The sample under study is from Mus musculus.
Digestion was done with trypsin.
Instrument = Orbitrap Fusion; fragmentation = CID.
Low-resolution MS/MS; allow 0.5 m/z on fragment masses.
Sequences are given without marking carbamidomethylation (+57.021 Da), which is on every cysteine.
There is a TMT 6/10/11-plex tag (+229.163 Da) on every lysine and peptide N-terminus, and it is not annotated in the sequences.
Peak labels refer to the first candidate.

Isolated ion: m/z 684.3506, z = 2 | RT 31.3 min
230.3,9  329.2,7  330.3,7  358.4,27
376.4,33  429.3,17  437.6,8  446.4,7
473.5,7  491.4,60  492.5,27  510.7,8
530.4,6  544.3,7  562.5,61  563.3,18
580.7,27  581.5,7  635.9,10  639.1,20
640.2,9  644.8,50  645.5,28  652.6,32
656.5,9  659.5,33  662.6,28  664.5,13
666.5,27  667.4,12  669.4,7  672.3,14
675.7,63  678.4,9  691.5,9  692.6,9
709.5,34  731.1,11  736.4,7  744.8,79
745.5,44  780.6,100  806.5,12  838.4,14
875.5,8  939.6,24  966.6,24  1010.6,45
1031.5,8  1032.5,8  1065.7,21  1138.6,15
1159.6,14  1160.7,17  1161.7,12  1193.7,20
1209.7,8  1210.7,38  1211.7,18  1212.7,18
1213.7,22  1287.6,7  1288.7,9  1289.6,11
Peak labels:
mz,ion
330.3,a1
358.4,b1
429.3,b2
530.4,b3
562.5,y4
563.3,y4 isotope
659.5,b4
675.7,prec-H2O++
709.5,y5
806.5,b5
838.4,y6
939.6,y7
966.6,b6
1010.6,y8
1065.7,b7
1193.7,b8
Putative IDs:
1. QATEFCVQR	99%
Formula: C55[13C]4H95N16[15N]O18S
Calculated monoisotopic mass: 1366.6866 Da
Bonds covered: 8 of 8
From protein: Hormone-sensitive lipase (Lipe, P54310)
Protein positions: 738-746
Taxon: Mus musculus
Order not fixed by the main ion series: none